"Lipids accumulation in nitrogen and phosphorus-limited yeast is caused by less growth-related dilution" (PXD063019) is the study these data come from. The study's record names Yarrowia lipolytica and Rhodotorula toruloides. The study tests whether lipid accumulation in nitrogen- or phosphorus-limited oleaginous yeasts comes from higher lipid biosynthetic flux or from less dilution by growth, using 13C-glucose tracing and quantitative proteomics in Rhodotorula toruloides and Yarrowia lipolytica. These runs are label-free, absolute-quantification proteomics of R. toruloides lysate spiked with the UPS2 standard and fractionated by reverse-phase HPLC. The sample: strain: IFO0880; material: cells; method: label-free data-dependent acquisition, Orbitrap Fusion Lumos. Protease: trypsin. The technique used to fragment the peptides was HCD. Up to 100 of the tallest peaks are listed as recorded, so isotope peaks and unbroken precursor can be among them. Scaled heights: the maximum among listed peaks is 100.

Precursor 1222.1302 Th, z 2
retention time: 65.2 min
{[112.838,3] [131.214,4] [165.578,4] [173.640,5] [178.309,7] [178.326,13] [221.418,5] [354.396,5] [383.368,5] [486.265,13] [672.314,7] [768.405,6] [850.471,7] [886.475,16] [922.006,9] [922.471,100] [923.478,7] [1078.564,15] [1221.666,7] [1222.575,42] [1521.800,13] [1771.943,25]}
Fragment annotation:
486.265 → y5
672.314 → b7
768.405 → y8
886.475 → y20++
922.006 → y21++
922.471 → y10
923.478 → y10 iso1
1078.564 → y12
1521.800 → b17
1771.943 → y20
Likeliest peptide: ALEESAAPGAANGLLGVPGPANPQGGK
Conf.: 0.60
Close rivals: n/a